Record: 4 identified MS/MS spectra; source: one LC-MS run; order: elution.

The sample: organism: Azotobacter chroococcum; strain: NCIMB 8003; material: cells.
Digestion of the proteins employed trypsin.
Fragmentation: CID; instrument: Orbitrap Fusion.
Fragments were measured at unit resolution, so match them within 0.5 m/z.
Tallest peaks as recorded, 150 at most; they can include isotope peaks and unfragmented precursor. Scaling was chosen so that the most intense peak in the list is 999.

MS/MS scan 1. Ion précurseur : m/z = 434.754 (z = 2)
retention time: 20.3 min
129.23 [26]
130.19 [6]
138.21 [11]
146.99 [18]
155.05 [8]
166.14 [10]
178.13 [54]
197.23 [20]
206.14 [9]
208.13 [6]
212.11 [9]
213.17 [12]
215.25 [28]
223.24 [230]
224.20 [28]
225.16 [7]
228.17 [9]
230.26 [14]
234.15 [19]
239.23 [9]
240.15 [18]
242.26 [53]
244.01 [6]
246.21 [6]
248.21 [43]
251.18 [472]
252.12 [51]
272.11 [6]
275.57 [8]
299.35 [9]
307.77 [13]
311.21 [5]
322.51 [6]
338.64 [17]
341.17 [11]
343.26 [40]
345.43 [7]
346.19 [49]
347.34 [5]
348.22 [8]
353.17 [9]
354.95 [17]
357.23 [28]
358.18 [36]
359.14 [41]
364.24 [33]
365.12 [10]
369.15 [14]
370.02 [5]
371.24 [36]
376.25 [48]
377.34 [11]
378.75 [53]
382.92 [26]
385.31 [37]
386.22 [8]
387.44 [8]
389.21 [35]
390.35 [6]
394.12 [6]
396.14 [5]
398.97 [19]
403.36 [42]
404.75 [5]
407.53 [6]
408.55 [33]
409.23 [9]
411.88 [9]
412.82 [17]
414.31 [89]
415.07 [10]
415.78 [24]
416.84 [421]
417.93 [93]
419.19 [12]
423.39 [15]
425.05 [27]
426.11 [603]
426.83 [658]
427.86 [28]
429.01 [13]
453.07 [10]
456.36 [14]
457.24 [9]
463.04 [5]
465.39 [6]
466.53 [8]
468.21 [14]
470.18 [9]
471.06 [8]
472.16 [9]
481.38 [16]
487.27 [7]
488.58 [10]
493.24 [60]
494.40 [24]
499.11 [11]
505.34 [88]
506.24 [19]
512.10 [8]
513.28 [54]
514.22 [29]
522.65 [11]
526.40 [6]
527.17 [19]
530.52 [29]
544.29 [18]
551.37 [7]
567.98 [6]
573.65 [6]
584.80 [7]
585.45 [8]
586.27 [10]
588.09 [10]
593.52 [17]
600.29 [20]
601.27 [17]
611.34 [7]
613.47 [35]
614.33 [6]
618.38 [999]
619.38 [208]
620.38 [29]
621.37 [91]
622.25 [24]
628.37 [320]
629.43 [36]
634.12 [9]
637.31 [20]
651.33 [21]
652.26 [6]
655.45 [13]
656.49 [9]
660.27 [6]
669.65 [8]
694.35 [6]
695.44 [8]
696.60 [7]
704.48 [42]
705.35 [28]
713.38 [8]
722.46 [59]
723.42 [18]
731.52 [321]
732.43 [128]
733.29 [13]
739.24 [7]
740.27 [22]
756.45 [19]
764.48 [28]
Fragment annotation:
248.21 → y2+
376.25 → y3+
505.34 → y4+
618.38 → y5+
731.52 → y6+
251.18 → b2+
364.24 → b3+
493.24 → b4+
621.37 → b5+
722.46 → b6+
129.23 → y1-H2O+
600.29 → y5-H2O+
346.19 → b3-H2O+
704.48 → b6-H2O+
223.24 → a2+
426.11 → precursor-H2O++
365.12 → b3+ M+1
377.34 → y3+ M+1
494.40 → b4+ M+1
506.24 → y4+ M+1
619.38 → y5+ M+1
622.25 → b5+ M+1
723.42 → b6+ M+1
732.43 → y6+ M+1
Ranking:
1. HLLEQTK | 99%

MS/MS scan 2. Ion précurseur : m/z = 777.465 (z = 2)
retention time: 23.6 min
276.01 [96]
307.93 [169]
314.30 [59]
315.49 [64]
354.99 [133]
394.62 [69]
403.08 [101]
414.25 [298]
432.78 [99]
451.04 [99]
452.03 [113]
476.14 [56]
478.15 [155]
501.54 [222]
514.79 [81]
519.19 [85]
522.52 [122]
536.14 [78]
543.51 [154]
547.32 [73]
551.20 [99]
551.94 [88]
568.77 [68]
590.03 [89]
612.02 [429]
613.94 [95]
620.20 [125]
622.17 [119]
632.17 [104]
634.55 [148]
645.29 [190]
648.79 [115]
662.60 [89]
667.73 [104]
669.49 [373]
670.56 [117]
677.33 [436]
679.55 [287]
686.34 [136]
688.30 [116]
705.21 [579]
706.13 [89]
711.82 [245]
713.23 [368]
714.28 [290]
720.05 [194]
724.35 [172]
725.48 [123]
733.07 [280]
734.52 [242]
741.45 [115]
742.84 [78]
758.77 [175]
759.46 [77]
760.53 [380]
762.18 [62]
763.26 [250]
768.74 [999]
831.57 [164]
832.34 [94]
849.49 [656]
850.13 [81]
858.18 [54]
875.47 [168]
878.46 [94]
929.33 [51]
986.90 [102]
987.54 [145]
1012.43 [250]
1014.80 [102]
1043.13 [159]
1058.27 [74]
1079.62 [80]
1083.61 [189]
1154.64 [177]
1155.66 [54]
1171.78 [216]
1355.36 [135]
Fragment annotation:
679.55 → y6+
849.49 → y8+
1171.78 → y11+
705.21 → b7+
762.18 → b8+
875.47 → b9+
1012.43 → b10+
1083.61 → b11+
1154.64 → y11-NH3+
551.20 → b6-NH3+
688.30 → b7-NH3+
768.74 → precursor-H2O++
706.13 → b7+ M+1
1155.66 → y11-NH3+ M+1
Ranking:
1. VVLANAHGLHARPAK | 99%

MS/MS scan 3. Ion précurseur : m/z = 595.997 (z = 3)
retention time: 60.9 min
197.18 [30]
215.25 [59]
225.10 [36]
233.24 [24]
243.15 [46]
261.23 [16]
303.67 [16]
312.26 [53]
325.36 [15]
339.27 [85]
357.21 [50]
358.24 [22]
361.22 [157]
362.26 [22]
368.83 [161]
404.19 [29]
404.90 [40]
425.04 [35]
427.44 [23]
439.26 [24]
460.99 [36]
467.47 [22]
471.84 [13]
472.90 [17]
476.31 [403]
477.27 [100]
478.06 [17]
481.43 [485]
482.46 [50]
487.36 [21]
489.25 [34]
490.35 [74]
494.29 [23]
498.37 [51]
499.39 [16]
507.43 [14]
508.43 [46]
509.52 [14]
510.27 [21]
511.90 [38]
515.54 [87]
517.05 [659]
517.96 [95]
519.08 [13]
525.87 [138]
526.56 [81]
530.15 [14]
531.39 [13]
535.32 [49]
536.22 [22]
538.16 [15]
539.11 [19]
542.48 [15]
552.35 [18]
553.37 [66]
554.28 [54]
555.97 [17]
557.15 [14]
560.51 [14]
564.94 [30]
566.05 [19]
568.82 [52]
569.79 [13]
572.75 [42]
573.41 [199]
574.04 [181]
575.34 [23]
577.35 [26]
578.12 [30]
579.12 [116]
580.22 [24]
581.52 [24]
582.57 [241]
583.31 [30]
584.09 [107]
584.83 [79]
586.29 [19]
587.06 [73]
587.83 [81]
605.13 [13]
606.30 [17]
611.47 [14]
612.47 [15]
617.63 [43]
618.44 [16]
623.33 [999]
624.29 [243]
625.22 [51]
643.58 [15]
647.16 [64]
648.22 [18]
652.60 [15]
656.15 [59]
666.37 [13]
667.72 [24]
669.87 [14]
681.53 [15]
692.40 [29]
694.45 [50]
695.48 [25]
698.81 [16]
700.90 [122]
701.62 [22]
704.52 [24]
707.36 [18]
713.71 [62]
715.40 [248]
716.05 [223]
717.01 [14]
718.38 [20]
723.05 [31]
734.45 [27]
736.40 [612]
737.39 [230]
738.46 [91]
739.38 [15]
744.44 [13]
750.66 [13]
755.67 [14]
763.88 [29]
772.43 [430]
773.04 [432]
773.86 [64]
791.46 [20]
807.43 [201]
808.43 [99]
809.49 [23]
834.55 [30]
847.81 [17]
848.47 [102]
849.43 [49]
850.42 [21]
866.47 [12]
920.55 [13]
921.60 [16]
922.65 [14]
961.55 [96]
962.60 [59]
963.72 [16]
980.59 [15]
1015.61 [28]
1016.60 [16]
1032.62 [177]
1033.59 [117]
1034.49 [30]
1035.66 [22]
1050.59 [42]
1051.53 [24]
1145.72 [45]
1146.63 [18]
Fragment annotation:
361.22 → y3+
476.31 → y4+
623.33 → y5+
736.40 → y6+
368.83 → y6++
807.43 → y7+
715.40 → y13++
772.43 → y14++
515.54 → y14+++
243.15 → b2+
357.21 → b3+
490.35 → b9++
1050.59 → b10+
525.87 → b10++
582.57 → b11++
718.38 → y6-H2O+
339.27 → b3-H2O+
535.32 → b5-H2O+
734.45 → b7-H2O+
848.47 → b8-H2O+
961.55 → b9-H2O+
481.43 → b9-H2O++
1032.62 → b10-H2O+
1145.72 → b11-H2O+
573.41 → b11-H2O++
215.25 → a2+
362.26 → y3+ M+1
477.27 → y4+ M+1
536.22 → b5-H2O+ M+1
624.29 → y5+ M+1
737.39 → y6+ M+1
808.43 → y7+ M+1
849.43 → b8-H2O+ M+1
1033.59 → b10-H2O+ M+1
1051.53 → b10+ M+1
1146.63 → b11-H2O+ M+1
Ranking:
1. EINPVKANLALFDGER | 99%

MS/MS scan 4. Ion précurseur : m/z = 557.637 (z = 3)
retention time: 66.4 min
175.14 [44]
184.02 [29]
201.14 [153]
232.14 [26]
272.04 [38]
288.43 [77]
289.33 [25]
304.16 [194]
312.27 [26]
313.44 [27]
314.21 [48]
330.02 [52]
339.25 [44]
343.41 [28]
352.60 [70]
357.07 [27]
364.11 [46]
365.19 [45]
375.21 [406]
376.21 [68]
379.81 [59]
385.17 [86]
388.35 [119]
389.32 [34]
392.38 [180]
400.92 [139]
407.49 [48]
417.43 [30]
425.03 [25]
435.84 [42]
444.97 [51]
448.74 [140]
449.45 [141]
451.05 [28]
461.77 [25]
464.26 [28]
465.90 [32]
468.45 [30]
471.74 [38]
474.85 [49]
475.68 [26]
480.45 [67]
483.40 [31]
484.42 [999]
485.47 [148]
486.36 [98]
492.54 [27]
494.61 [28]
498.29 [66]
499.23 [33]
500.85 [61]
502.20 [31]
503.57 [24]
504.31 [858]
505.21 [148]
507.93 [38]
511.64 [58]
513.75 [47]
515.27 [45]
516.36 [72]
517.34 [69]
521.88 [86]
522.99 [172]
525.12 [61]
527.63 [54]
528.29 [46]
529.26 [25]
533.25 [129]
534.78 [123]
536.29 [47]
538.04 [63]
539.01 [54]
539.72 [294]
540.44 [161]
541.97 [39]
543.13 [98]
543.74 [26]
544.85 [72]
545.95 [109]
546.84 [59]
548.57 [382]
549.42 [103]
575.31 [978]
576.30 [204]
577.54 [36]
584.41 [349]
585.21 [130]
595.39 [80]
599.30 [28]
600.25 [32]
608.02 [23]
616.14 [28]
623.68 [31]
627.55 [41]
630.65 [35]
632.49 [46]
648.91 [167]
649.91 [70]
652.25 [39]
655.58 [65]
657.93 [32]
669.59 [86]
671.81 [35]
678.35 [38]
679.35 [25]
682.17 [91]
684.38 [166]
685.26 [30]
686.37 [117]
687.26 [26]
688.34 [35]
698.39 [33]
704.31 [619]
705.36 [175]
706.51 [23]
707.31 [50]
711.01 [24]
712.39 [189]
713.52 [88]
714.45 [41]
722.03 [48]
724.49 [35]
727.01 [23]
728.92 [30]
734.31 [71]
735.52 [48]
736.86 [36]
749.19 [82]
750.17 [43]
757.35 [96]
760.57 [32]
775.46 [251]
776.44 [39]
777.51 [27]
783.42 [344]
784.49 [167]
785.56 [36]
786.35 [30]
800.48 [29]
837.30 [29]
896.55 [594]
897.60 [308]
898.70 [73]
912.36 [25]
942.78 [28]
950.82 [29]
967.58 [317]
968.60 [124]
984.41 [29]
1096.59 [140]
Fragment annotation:
175.14 → y1+
304.16 → y2+
375.21 → y3+
504.31 → y4+
575.31 → y5+
704.31 → y6+
775.46 → y7+
388.35 → y7++
339.25 → b3+
599.30 → b5+
712.39 → b6+
783.42 → b7+
392.38 → b7++
896.55 → b8+
448.74 → b8++
967.58 → b9+
484.42 → b9++
1096.59 → b10+
548.57 → b10++
584.41 → b11++
648.91 → b12++
749.19 → b14++
686.37 → y6-H2O+
757.35 → y7-H2O+
684.38 → b13++ or a6+
376.21 → y3+ M+1
505.21 → y4+ M+1
576.30 → y5+ M+1
705.36 → y6+ M+1
713.52 → b6+ M+1
776.44 → y7+ M+1
784.49 → b7+ M+1
897.60 → b8+ M+1
968.60 → b9+ M+1
Ranking:
1. IPQPYIALAEAEAER | 99%